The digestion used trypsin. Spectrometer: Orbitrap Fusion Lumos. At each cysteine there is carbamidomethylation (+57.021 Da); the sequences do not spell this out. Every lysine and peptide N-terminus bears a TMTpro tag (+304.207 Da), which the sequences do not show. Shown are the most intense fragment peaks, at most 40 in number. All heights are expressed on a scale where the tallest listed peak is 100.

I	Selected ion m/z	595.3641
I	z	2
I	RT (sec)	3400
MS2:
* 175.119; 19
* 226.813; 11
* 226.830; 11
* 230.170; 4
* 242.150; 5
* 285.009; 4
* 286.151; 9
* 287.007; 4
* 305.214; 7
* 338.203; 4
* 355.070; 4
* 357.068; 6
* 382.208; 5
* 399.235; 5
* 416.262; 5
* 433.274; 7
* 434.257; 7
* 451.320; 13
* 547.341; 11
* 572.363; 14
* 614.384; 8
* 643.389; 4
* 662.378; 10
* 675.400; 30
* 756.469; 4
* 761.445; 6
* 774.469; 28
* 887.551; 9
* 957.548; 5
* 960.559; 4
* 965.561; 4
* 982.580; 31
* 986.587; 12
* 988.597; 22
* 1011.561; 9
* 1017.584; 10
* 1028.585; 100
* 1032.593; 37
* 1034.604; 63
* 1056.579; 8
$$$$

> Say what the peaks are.
m/z 175.119: y1 +R
m/z 416.262: y3 +LQ
m/z 643.389: y5 +QV
m/z 756.469: y6 +I
m/z 434.257: b1 +T[+27.9949]
m/z 547.341: b2 +I
m/z 675.400: b3 +Q
m/z 774.469: b4 +V
m/z 887.551: b5 +L
m/z 286.151: y2-NH3
m/z 399.235: y3-NH3
m/z 305.214: tag ion

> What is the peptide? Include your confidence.
T[+27.9949]IQVLQR
Certainty: good
Runners-up: nothing close

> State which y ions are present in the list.
y1, y3, y5 and y6.